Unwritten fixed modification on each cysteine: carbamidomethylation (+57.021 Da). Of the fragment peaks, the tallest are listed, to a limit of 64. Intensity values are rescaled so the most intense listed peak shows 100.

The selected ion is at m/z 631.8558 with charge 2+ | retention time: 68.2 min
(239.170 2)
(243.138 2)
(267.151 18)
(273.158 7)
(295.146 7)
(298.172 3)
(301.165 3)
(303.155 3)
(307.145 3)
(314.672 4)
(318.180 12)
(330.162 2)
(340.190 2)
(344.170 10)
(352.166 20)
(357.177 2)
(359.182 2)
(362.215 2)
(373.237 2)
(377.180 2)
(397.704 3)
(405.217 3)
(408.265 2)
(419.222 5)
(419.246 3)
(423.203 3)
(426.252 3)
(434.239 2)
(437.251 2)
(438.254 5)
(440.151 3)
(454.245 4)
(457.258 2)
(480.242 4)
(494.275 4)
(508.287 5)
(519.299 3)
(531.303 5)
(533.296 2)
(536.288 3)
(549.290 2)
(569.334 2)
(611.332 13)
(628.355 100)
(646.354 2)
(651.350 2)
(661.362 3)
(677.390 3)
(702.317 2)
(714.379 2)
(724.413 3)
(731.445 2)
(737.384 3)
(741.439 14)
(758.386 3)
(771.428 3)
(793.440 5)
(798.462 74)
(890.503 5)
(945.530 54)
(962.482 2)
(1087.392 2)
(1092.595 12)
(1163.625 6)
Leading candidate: VAFFGLPGLWR
Confidence: 0.99
Also possible: -
PTMs: none
Formula: C64H91N15O12
Calculated monoisotopic mass: 1261.6972 Da
Stretches of unproven order: G8-R11
Annotated peaks:
(239.170 2) ?
(243.138 2) ?
(267.151 18) internal FF-28
(273.158 7) ?
(295.146 7) internal FF
(298.172 3) ?
(301.165 3) ?
(303.155 3) ?
(307.145 3) ?
(314.672 4) ?
(318.180 12) b3
(330.162 2) ?
(340.190 2) ?
(344.170 10) y2-17
(352.166 20) internal FFG
(357.177 2) ?
(359.182 2) ?
(362.215 2) ?
(373.237 2) ?
(377.180 2) ?
(397.704 3) ?
(405.217 3) ?
(408.265 2) ?
(419.222 5) ?
(419.246 3) ?
(423.203 3) internal AFFG
(426.252 3) ?
(434.239 2) ?
(437.251 2) ?
(438.254 5) ?
(440.151 3) ?
(454.245 4) internal PGLW
(457.258 2) y3-17
(480.242 4) ?
(494.275 4) ?
(508.287 5) ?
(519.299 3) ?
(531.303 5) y4
(533.296 2) ?
(536.288 3) ?
(549.290 2) ?
(569.334 2) ?
(611.332 13) y5-17
(628.355 100) y5
(646.354 2) ?
(651.350 2) ?
(661.362 3) ?
(677.390 3) ?
(702.317 2) ?
(714.379 2) ?
(724.413 3) y6-17
(731.445 2) ?
(737.384 3) ?
(741.439 14) y6
(758.386 3) ?
(771.428 3) ?
(793.440 5) ?
(798.462 74) y7
(890.503 5) ?
(945.530 54) y8
(962.482 2) ?
(1087.392 2) ?
(1092.595 12) y9
(1163.625 6) y10

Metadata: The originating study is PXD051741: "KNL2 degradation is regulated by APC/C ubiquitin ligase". The sample was obtained from Arabidopsis thaliana. Sample conditions: extract: IgG bead affinity purification, in-gel tryptic digest. The peptides come from proteins digested with trypsin. Spectra from maXis.